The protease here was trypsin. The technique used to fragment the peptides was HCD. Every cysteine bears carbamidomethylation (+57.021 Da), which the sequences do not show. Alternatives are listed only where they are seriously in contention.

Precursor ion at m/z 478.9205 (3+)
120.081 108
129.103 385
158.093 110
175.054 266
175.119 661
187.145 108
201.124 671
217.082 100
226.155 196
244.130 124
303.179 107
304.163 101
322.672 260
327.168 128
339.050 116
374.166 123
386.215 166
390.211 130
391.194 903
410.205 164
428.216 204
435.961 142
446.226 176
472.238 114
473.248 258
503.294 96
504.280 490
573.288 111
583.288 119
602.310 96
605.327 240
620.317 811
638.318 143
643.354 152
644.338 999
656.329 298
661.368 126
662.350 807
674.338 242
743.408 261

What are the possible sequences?
DIKDTTVGTLSQ[Deamidated]R
P(correct): 99%
Alternatives: none close

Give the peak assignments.
y1-NH3 = 158.09 | y1 = 175.12 | a2 = 201.12 | int DT = 217.08 | y4-NH3++ = 244.13 | y2 = 304.16 | y6-H2O++ = 322.67 | y3-NH3 = 374.17 | y3 = 391.19 | int KDTT = 446.23 | b4 = 472.24 | precursor-NH3+++ = 473.25 | y4 = 504.28 | b5 = 573.29 | y5 = 605.33 | y6-H2O = 644.34 | b6-H2O = 656.33 | y6 = 662.35 | b6 = 674.34 | y7-H2O = 743.41